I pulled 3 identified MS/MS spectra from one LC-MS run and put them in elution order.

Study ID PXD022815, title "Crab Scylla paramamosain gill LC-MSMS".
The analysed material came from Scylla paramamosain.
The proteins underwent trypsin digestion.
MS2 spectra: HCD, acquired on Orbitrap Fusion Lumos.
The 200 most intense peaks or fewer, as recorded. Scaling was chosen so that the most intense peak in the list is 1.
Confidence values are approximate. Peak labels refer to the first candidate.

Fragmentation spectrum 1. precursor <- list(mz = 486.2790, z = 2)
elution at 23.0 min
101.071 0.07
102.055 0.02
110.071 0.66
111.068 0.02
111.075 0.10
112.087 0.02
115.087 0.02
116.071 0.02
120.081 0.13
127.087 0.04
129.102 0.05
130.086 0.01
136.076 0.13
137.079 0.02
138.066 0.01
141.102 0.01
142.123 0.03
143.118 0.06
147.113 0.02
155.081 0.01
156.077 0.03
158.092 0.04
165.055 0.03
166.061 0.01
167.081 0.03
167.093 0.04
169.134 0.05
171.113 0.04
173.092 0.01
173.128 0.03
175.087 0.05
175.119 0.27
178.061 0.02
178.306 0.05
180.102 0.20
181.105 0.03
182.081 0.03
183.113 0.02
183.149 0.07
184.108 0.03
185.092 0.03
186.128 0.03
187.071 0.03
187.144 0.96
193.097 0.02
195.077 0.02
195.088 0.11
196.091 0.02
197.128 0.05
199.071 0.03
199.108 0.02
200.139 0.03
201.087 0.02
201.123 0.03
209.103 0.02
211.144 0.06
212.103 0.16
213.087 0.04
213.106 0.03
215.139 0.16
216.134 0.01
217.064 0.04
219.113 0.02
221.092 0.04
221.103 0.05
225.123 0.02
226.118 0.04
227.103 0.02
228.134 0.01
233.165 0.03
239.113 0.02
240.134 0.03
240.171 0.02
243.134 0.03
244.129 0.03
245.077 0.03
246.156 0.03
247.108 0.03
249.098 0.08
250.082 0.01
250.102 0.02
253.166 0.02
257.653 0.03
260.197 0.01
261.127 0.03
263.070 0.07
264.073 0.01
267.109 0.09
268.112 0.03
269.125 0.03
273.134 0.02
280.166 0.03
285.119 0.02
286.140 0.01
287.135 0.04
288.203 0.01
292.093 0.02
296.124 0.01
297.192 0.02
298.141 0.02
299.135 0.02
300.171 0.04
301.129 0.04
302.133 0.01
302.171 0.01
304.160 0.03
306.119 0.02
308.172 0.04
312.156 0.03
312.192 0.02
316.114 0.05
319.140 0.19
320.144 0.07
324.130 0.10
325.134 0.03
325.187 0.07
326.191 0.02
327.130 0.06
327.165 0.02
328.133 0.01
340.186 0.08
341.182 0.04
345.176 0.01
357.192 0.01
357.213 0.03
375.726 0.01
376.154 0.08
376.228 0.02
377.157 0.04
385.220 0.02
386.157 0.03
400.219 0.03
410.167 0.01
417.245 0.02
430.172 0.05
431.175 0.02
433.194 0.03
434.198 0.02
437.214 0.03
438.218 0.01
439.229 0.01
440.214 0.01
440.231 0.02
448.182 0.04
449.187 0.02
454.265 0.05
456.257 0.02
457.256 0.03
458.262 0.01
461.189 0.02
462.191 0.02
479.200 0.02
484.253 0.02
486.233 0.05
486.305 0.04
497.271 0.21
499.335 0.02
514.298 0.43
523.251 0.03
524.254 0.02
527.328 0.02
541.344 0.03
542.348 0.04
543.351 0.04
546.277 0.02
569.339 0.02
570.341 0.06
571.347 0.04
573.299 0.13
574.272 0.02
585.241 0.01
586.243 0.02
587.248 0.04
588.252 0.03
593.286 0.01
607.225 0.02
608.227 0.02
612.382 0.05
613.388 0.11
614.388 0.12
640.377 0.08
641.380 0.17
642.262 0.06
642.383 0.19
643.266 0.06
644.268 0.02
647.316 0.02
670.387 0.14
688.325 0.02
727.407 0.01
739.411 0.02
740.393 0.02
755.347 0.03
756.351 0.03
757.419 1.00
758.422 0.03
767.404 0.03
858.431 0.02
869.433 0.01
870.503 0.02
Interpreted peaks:
immonium E 102.055
immonium R-NH3 112.087
y1-NH3 158.092
y1 175.119
a2 187.144
b2-H2O 197.128
b2 215.139
internal-SGV-H2O 226.118
internal-SGV 244.129
y4^2 257.653
y2-NH3 287.135
b3 302.171
y2 304.160
internal-PLE 340.186
b4-H2O 341.182
internal-LSGV 357.213
y3-NH3 400.219
y3 417.245
y4-NH3 497.271
y4 514.298
y6 670.387
y7-H2O 739.411
y7-NH3 740.393
y7 757.419
y7 isotope 758.422
y8 870.503
Shortlist: {"TLSGVPLER": "very high"}
Molecular formula: C42H74N12O14 | Mass error: -1.3 ppm | Bonds covered: 7 of 8 | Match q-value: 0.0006 | Protein's organism: Scylla paramamosain | Precursor neutral mass: 970.543 Da

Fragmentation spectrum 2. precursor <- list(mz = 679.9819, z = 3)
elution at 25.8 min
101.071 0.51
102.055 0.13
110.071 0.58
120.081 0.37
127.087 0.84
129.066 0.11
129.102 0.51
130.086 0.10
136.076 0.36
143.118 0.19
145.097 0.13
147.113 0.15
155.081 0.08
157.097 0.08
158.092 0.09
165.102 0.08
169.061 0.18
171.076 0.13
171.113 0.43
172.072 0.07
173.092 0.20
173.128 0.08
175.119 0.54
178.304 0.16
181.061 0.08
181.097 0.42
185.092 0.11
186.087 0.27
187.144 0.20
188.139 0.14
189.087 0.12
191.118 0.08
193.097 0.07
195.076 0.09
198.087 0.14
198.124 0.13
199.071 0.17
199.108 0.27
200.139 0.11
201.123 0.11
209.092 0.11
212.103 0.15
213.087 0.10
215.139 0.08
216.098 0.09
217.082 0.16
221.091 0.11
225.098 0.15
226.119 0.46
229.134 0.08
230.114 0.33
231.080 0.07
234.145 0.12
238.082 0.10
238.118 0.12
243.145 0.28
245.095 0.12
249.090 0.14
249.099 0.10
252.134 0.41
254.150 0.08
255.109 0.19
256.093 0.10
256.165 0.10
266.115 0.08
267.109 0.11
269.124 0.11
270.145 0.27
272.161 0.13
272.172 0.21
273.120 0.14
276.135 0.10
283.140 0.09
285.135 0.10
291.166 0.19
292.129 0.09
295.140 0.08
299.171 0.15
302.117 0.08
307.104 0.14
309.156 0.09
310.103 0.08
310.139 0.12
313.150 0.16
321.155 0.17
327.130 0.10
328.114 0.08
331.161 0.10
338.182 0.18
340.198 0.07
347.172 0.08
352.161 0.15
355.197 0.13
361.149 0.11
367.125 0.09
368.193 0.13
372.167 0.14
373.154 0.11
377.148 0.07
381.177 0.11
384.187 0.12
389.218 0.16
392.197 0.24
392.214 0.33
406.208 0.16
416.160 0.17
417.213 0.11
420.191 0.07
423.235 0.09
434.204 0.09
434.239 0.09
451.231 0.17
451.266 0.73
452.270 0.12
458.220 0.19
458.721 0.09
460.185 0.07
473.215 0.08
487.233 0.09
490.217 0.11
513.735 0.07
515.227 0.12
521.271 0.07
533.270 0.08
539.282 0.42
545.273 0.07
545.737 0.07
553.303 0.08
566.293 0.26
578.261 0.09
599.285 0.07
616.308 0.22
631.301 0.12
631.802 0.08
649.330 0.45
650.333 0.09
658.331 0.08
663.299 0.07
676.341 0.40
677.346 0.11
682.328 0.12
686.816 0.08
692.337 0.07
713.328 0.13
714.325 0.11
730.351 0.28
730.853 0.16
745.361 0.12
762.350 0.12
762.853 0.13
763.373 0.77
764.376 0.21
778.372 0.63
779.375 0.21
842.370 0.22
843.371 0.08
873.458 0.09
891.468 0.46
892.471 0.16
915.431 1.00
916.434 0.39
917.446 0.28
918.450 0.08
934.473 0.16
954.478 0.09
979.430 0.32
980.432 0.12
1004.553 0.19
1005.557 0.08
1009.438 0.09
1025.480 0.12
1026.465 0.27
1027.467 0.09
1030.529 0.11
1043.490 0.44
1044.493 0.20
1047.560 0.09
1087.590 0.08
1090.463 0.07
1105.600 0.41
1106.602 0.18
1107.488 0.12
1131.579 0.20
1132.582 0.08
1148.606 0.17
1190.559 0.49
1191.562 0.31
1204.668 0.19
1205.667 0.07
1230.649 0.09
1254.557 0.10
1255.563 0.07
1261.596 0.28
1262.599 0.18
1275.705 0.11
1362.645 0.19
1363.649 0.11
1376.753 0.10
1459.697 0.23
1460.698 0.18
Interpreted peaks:
immonium Q 101.071
immonium E 102.055
immonium H 110.071
immonium F 120.081
immonium Y 136.076
a2 143.118
y1-NH3 158.092
b2 171.113
y1 175.119
b3 299.171
y2-NH3 321.155
y2 338.182
b4-H2O 368.193
y3-NH3 434.239
y3 451.266
y3 isotope 452.270
y7-CH4SO^2 458.220
y7-CH4SO^2 isotope 458.721
y7^2 490.217
y8-NH3^2 545.737
y4 566.293
y5-CH4SO 649.330
y5-CH4SO isotope 650.333
y5 713.328
y5 isotope 714.325
y12-CH4SO^2 730.351
y12-CH4SO^2 isotope 730.853
y12^2 762.350
y12^2 isotope 762.853
y6-CH4SO 778.372
y6-CH4SO isotope 779.375
y6 842.370
y6 isotope 843.371
y7-CH4SO 915.431
y7-CH4SO isotope 916.434
y7 979.430
y7 isotope 980.432
y8-CH4SO 1043.490
y8-CH4SO isotope 1044.493
y8-NH3 1090.463
y8 1107.488
y9-CH4SO 1190.559
y9-CH4SO isotope 1191.562
y9 1254.557
y9 isotope 1255.563
y10-CH4SO 1261.596
y10-CH4SO isotope 1262.599
y11-CH4SO 1362.645
y11-CH4SO isotope 1363.649
y12-CH4SO 1459.697
y12-CH4SO isotope 1460.698
Shortlist: {"LGQSEPTAFQHEM[Oxidation]DIYR": "very high"}
Molecular formula: C88H132N24O30S | Mass error: -1.1 ppm | Bonds covered: 12 of 16 | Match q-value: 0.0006 | Protein's organism: Scylla paramamosain | Precursor neutral mass: 2036.924 Da

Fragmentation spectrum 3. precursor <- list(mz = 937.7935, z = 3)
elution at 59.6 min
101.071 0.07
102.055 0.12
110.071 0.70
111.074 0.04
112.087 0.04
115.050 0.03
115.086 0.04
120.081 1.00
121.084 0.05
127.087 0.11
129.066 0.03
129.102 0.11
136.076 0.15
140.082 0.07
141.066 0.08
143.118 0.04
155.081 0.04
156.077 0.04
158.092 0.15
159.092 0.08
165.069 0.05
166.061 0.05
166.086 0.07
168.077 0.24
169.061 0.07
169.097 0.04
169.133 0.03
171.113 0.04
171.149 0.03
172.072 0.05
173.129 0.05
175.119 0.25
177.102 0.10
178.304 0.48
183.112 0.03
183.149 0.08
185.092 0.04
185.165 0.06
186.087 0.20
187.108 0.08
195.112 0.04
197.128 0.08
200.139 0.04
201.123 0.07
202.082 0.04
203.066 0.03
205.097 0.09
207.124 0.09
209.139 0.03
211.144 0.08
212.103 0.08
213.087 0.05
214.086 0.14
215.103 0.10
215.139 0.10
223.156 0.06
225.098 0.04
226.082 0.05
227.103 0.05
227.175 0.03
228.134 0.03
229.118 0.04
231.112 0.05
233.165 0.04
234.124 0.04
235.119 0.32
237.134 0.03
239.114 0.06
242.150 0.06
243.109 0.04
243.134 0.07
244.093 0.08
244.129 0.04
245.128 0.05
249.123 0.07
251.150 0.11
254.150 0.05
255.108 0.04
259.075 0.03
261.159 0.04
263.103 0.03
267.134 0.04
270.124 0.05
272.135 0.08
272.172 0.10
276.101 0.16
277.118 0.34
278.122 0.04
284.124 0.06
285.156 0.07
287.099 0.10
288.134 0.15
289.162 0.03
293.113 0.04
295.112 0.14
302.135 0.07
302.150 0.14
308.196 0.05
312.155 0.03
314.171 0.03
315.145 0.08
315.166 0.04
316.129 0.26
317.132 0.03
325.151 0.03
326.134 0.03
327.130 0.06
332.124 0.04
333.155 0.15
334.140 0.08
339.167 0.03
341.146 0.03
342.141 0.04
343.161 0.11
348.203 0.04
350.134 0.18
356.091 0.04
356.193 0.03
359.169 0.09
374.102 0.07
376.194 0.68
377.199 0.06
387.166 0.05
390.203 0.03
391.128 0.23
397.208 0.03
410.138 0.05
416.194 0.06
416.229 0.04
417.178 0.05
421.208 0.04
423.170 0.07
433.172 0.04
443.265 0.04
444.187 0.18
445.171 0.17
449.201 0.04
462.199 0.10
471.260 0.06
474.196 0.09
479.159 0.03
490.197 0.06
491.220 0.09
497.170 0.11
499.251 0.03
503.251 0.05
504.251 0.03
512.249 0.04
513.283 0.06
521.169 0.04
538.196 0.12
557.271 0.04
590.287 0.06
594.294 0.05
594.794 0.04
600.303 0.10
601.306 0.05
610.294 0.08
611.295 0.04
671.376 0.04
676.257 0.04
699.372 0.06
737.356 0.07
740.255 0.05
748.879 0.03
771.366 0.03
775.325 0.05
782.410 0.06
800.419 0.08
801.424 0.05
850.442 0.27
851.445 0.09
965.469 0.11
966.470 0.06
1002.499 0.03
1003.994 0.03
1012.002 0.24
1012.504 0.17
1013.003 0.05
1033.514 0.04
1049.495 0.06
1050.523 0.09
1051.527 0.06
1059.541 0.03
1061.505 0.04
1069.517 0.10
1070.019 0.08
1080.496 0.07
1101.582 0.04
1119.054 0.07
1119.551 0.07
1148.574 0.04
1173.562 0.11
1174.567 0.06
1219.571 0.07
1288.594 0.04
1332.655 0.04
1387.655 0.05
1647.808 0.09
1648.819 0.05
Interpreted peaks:
a1 101.071
immonium E 102.055
immonium R-NH3 112.087
immonium F 120.081
immonium F isotope 121.084
a2 158.092
b2-H2O 168.077
b2-NH3 169.061
y1 175.119
b2 186.087
y2-NH3 272.135
internal-VDS-H2O 284.124
internal-GNL 285.156
internal-DGN 287.099
y2 289.162
internal-VDS 302.135
b3-H2O 315.145
b3-NH3 316.129
b3-NH3 isotope 317.132
b3 333.155
internal-GFE 334.140
internal-NLQ 356.193
y3-NH3 359.169
y3 376.194
y3 isotope 377.199
internal-FEI 390.203
b4-H2O 444.187
b4-NH3 445.171
internal-FVDS 449.201
b4 462.199
y4-NH3 474.196
y4 491.220
b5-H2O 557.271
y5 590.287
y10-NH3^2 610.294
y6 737.356
y12^2 748.879
b7-H2O 771.366
y7 850.442
y7 isotope 851.445
y8 965.469
y8 isotope 966.470
y17^2 1012.002
y17^2 isotope 1012.504
y17^2 2nd isotope 1013.003
y18^2 1069.517
y18^2 isotope 1070.019
y9 1080.496
y19^2 1119.054
y19^2 isotope 1119.551
y10-NH3 1219.571
y11-NH3 1332.655
Shortlist: {"QGFEIVDGNLQNFIRDDLFVDSNR": "very high"}
Molecular formula: C123H187N35O41 | Mass error: -1.3 ppm | Bonds covered: 16 of 23 | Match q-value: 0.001 | Protein's organism: Scylla paramamosain | Precursor neutral mass: 2810.359 Da